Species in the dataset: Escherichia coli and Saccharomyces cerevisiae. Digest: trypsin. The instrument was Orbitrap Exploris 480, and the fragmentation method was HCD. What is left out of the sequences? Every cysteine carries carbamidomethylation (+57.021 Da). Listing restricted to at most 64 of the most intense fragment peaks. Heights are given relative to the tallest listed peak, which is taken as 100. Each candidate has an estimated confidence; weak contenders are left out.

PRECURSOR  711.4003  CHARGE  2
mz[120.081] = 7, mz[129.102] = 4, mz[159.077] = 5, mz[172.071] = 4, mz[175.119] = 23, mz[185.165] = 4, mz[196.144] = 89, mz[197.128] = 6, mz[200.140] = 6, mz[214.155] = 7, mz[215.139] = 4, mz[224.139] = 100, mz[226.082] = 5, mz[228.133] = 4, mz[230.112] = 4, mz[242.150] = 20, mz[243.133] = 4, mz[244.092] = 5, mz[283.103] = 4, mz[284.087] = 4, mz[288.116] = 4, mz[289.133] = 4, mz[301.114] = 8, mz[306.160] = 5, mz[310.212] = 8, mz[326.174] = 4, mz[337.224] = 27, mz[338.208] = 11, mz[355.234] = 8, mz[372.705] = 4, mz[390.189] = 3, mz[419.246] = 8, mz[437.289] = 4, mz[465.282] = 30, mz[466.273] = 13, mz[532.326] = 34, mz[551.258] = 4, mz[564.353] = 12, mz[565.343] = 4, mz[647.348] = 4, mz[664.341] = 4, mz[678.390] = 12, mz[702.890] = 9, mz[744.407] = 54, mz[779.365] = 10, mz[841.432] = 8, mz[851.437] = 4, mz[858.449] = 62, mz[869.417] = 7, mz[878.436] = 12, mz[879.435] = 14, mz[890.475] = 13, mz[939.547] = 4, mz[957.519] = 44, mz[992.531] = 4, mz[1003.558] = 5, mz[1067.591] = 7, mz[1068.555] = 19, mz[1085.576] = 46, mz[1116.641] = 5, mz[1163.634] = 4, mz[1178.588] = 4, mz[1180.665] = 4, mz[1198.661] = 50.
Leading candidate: not identified
Measured neutral mass: 1420.786 Da